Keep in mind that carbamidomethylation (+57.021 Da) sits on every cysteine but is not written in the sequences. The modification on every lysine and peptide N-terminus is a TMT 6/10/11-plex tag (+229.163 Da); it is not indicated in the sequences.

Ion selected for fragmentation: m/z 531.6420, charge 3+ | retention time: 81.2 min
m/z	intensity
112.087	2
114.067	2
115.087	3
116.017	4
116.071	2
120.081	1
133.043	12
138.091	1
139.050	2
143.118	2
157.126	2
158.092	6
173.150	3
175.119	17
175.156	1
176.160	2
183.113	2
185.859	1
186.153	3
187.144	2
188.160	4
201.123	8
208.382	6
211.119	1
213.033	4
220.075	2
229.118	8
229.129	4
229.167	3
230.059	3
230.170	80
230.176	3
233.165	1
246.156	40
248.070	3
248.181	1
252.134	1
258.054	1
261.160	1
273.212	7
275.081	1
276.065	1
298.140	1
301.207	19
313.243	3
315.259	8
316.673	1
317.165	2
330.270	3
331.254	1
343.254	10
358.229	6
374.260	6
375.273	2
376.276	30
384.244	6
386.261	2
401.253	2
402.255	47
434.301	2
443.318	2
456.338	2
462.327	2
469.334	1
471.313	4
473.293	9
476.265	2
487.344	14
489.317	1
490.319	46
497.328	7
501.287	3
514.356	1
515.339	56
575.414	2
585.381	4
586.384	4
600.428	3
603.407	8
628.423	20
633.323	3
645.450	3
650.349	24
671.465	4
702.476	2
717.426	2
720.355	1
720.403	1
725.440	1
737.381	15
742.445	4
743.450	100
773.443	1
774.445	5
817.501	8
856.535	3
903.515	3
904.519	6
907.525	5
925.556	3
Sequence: ATILDLSCNK - 99%
Mods: only the fixed ones
Formula: C63[13C]8H123N15[15N]2O21S
Calculated monoisotopic mass: 1591.9009 Da
Matched intensity: 68%
Bonds covered: 9 of 9
From protein: Leucine-rich repeat-containing protein 59 (LRRC59, Q96AG4)
Protein positions: 41-50
Organism: Homo sapiens
Observed mass: 1591.904 Da
Explained peaks: 376.276 is y1; 490.319 is y2; 650.349 is y3; 737.381 is y4; 301.207 is b1; 402.255 is b2; 515.339 is b3; 628.423 is b4; 743.450 is b5; 856.535 is b6; 473.293 is y2-NH3; 633.323 is y3-NH3; 317.165 is y3-NH3^2; 720.355 is y4-NH3; 384.244 is b2-H2O; 497.328 is b3-H2O; 725.440 is b5-H2O; 925.556 is b7-H2O; 273.212 is a1; 374.260 is a2; 487.344 is a3; 600.428 is a4; 183.113 is LS-H2O internal; 201.123 is LS internal; 220.075 is SC-CO internal; 229.118 is LD internal; 230.059 is SC-H2O internal; 248.070 is SC internal; 275.081 is CN internal; 133.043 is imm(C(cam)); 230.170 is intact tag

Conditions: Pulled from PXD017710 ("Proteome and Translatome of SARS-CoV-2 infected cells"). The biological material was derived from Homo sapiens. Experimental condition: run type: fraction series; material: cells; fraction: 6. The digesting enzyme was trypsin. Measured on Q Exactive HF (HCD).